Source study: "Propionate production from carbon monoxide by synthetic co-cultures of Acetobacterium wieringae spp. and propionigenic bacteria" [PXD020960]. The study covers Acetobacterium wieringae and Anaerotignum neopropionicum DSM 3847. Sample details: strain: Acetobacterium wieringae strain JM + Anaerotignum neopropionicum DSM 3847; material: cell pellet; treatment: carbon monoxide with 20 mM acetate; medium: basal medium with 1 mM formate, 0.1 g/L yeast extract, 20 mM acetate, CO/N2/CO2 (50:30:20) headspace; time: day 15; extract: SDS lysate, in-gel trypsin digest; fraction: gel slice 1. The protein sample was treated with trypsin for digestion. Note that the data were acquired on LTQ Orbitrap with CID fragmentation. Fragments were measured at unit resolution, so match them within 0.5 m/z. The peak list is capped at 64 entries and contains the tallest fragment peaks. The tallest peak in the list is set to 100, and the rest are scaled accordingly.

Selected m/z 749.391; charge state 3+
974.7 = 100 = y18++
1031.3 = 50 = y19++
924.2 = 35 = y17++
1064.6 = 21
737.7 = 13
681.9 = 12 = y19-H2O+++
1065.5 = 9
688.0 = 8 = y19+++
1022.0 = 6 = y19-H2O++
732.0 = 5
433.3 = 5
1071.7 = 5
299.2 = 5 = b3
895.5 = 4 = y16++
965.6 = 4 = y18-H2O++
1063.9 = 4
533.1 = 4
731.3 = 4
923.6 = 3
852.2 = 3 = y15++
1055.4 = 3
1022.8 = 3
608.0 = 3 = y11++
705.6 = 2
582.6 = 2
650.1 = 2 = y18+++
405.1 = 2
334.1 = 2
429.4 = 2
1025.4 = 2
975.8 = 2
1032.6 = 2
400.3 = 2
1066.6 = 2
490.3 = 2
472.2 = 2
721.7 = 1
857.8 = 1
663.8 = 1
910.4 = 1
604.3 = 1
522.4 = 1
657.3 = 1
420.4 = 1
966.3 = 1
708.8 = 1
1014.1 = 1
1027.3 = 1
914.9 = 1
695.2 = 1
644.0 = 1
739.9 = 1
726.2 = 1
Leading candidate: NALTGSNQFVGNWPGVTVEKK (confident, 99%)
Calculated mass: 2245.1491 Da
Share of listed intensity explained: 65%
Bond coverage: 6 of 20
Protein: Ferrous iron transport protein B (feoB_2, A0A136WCM2)
Position in protein: 20-40
Observed mass: 2245.151 Da
Specificity: one end was not made by the enzyme